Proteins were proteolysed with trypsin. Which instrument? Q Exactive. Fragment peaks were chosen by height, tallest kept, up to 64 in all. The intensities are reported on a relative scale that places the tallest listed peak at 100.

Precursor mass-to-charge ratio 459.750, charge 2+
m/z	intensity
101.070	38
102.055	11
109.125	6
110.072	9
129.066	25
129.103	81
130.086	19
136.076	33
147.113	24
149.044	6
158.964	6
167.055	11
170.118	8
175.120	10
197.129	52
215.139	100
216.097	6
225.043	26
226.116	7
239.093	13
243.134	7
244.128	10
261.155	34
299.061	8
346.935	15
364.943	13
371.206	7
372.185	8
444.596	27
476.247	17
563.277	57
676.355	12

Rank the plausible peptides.
EIISSQNK
P(correct): 99%

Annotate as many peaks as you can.
147.113 y1, 261.155 y2, 476.247 y4, 563.277 y5, 676.355 y6, 243.134 b2, 129.103 y1-18, 130.086 y1-17, 244.128 y2-17, 371.206 y3-18, 372.185 y3-17, 102.055 a1, 215.139 a2, 216.097 int. SQ, 101.070 imm. Q

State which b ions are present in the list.
b2.

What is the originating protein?
HAMP domain-containing protein (FUT82_10270, A0AAE6IUF3, Treponema phagedenis), residues 5 to 12; it is shared, with other genes numbering 1.

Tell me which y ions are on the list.
y1, y2, y4, y5 and y6.

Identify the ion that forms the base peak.
m/z 215.139 = a2; the first 2 residues (EI), charge 1+, minus CO.